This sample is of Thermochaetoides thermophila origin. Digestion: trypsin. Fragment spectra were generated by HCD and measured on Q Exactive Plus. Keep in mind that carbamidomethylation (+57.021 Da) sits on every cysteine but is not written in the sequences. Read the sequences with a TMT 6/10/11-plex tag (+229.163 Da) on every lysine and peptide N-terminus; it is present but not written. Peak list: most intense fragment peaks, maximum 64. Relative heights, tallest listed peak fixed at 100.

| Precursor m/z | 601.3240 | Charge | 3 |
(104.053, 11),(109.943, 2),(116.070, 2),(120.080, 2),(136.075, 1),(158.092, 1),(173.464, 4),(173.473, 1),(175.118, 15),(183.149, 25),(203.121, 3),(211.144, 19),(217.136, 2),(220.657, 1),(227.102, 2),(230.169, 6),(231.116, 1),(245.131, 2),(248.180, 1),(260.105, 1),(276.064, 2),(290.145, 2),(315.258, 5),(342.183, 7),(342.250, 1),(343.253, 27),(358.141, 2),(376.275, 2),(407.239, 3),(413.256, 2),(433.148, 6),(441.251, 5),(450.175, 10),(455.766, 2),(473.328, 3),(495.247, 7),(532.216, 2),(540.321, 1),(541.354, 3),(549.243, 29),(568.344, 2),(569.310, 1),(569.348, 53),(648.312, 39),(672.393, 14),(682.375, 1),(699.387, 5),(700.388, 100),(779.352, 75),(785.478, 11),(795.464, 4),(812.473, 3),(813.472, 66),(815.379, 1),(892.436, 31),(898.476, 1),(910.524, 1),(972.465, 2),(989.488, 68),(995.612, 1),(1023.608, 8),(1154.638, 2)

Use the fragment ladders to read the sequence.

Taking the precursor at m/z 601.3240 with its charge of 3+, we get a neutral mass of 1800.950 Da.

y-ion ladder, read starting at the C-terminus, from H2O plus a proton (19.018):
y1 175.118: +156.100 = R
y2 290.145: +115.027 = D
y3 450.175: +160.030 = C(+57.02)
y4 549.243: +99.068 = V
y5 648.312: +99.069 = V
y6 779.352: +131.040 = M
y7 892.436: +113.084 = L/I
y8 989.488: +97.052 = P
Delta (MH+ - last y): 812.47 = a gap, left open

b-ion ladder, read starting at the N-terminus, from a single proton (1.007):
b1 343.253: +342.246 = L/I with the terminal +229.16
b3 569.348: +226.095 = tentatively E + P, order unknown
b4 700.388: +131.040 = M
b5 813.472: +113.084 = L/I
b6 910.524: +97.052 = P
b7 1023.608: +113.084 = L/I
b8 1154.638: +131.030 = M

Result: L(226.095 Da)MLPLMVVCDR, incomplete where a mass is shown. L stands for leucine or isoleucine, which have the same mass.

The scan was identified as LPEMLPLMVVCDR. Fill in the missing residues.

PE accounts for the 226.095 gap (calc. 226.095).
Whole peptide: calculated 1800.950 Da, measured 1800.950.

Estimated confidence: 99%
Peaks accounted for:
175.118  y1+
290.145  y2+
450.175  y3+
549.243  y4+
648.312  y5+
779.352  y6+
892.436  y7+
989.488  y8+
495.247  y8++
343.253  b1+
569.348  b3+
700.388  b4+
813.472  b5+
910.524  b6+
1023.608  b7+
1154.638  b8+
158.092  y1-NH3+
433.148  y3-NH3+
532.216  y4-NH3+
972.465  y8-NH3+
682.375  b4-H2O+
795.464  b5-H2O+
315.258  a1+
541.354  a3+
672.393  a4+
785.478  a5+
995.612  a7+
183.149  int LP-CO
203.121  int MV-CO
211.144  int LP
217.136  int ML-CO
227.102  int PE
231.116  int MV
245.131  int ML
260.105  int VC
276.064  int CD
342.183  int MLP
358.141  int PEM
441.251  int PLMV
540.321  int PLMVV
104.053  imm. M
230.169  tag ion